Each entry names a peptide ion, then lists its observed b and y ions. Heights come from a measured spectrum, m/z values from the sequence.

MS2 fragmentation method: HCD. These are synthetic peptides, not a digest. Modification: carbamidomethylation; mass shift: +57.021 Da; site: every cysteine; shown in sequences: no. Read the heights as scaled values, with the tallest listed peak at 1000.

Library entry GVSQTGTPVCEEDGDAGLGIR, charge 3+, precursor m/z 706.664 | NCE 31
157.097:469 b_2
175.119:533 y_1
244.129:160 b_3
288.203:264 y_2
345.224:545 y_3
351.201:27 y_7^2
372.188:82 b_4
458.309:149 y_4
473.235:121 b_5
515.330:595 y_5
530.257:173 b_6
566.267:65 y_11^2
586.367:625 y_6
631.305:253 b_7
646.283:211 y_12^2
701.394:51 y_7
728.357:60 b_8
744.343:67 y_14^2
758.416:520 y_8
794.867:123 y_15^2
827.426:95 b_9
873.442:1000 y_9
987.456:118 b_10
1002.485:203 y_10
1131.528:124 y_11
1291.558:299 y_12

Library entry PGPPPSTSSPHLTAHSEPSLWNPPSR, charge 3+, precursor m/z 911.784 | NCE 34
155.081:562 b_2
175.119:203 y_1
252.134:219 b_3
349.187:229 b_4
456.257:308 y_4
527.277:30 y_9^2
570.299:84 y_5
578.293:40 b_12^2
703.844:53 y_12^2
756.379:119 y_6
789.887:42 y_14^2
846.429:79 y_15^2
869.463:48 y_7
956.495:69 y_8
963.484:145 y_17^2
1053.548:1000 y_9
1101.040:46 y_20^2
1144.556:128 y_21^2
1155.579:39 b_12
1182.590:214 y_10
1193.083:421 y_22^2
1241.609:671 y_23^2
1269.622:375 y_11
1327.664:47 b_14
1406.681:212 y_12
1477.718:91 y_13
1578.766:127 y_14
1691.850:47 y_15

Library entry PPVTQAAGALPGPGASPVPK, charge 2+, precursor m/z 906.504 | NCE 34
147.113:65 y_1
195.113:20 b_2
244.166:23 y_2
294.181:47 b_3
395.229:44 b_4
906.504:1000 y_10
1060.579:26 b_12
1157.631:71 b_13

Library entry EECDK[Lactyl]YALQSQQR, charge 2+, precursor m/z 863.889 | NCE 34
175.119:190 y_1
259.092:52 b_2
303.178:106 y_2
431.236:102 y_3
518.268:492 y_4
646.327:515 y_5
759.411:571 y_6
830.448:1000 y_7
993.511:922 y_8
1193.627:202 y_9
1308.654:191 y_10

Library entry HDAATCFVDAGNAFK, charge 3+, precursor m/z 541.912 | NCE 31
127.050:9 b_2^2
147.113:208 y_1
198.087:9 b_4^2
240.134:7 y_4^2
248.611:22 b_5^2
253.093:153 b_2
294.181:179 y_2
304.164:16 y_6^2
324.130:95 b_3
328.626:43 b_6^2
365.218:117 y_3
395.167:237 b_4
402.161:27 b_7^2
451.695:37 b_8^2
479.261:38 y_4
496.215:128 b_5
509.208:8 b_9^2
536.283:213 y_5
544.727:14 b_10^2
607.320:367 y_6
630.259:6 b_12^2
656.246:597 b_6
665.778:18 b_13^2
722.347:1000 y_7
739.312:13 b_14^2
803.314:450 b_7
821.415:341 y_8
902.383:28 b_8
968.484:124 y_9
1017.409:30 b_9
1145.468:4 b_11

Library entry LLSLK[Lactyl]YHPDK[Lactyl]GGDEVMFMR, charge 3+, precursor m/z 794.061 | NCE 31
175.119:804 y_1
227.175:448 b_2
314.207:329 b_3
427.292:13 b_4
584.268:151 y_4
621.286:95 y_10^2
670.366:18 b_10^2
683.337:184 y_5
727.326:113 y_12^2
795.856:88 y_13^2
812.379:61 y_6
877.387:200 y_14^2
927.406:9 y_7
927.530:24 b_7
964.477:107 b_16^2
977.445:349 y_15^2
984.428:21 y_8
1033.987:100 y_16^2
1041.449:144 y_9
1077.503:1000 y_17^2
1134.045:65 y_18^2
1241.565:167 y_10
1453.645:468 y_12
1453.769:27 b_12
1568.796:8 b_13
1590.704:80 y_13
1697.838:22 b_14
1753.767:5 y_14

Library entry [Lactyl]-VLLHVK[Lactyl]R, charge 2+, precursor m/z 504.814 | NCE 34
172.097:75 b_1
175.119:258 y_1
285.181:379 b_2
306.185:628 y_4^2
362.727:219 y_5^2
375.235:164 y_2
398.265:25 b_3
419.269:150 y_6^2
474.303:426 y_3
535.324:62 b_4
611.362:1000 y_4
724.446:559 y_5
837.531:244 y_6

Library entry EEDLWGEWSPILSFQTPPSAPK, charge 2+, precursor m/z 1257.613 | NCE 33
147.113:80 y_1
244.166:145 y_2
315.203:62 y_3
374.119:153 b_3
402.235:37 y_4
487.203:42 b_4
499.287:68 y_5
596.340:1000 y_6
673.283:56 b_5
697.388:119 y_7
730.304:66 b_6
825.446:77 y_8
859.347:81 b_7
972.515:63 y_9
1059.547:146 y_10
1132.458:39 b_9
1172.631:118 y_11
1382.768:289 y_13
1469.800:161 y_14
1655.879:56 y_15
1841.943:52 y_17

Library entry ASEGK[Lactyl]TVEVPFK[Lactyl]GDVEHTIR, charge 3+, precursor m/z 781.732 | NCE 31
175.119:412 y_1
273.132:24 b_5^2
288.119:31 b_3
288.203:75 y_2
328.180:9 y_5^2
345.140:133 b_4
377.714:16 y_6^2
389.251:128 y_3
437.711:14 b_8^2
463.738:11 y_8^2
526.310:139 y_4
545.257:115 b_5
563.796:102 y_9^2
609.306:38 b_11^2
637.330:103 y_10^2
646.304:85 b_6
655.352:207 y_5
685.857:1000 y_11^2
709.364:12 b_12^2
735.391:188 y_12^2
754.421:281 y_6
799.912:51 y_13^2
849.446:22 y_14^2
869.448:84 y_7
899.970:37 y_15^2
926.469:500 y_8
977.973:18 b_17^2
1000.028:28 y_16^2
1028.539:31 y_17^2
1085.039:22 b_19^2
1093.060:8 y_18^2
1126.585:131 y_9
1217.605:6 b_11
1273.654:61 y_10
1370.706:483 y_11
1469.775:12 y_12
1598.817:47 y_13

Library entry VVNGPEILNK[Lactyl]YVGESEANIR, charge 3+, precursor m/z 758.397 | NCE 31
175.119:281 y_1
199.144:192 b_2
288.203:52 y_2
301.666:28 y_5^2
313.187:75 b_3
345.182:34 y_6^2
402.246:30 y_3
438.215:63 y_8^2
473.283:148 y_4
602.326:47 y_5
669.338:147 y_11^2
689.358:282 y_6
709.388:60 b_7
818.400:211 y_7
875.422:1000 y_8
936.515:101 b_9
952.492:33 y_16^2
974.490:387 y_9
1087.558:42 y_19^2
1136.631:77 b_10
1137.553:216 y_10
1398.763:15 b_12
1451.713:11 y_12
1564.797:43 y_13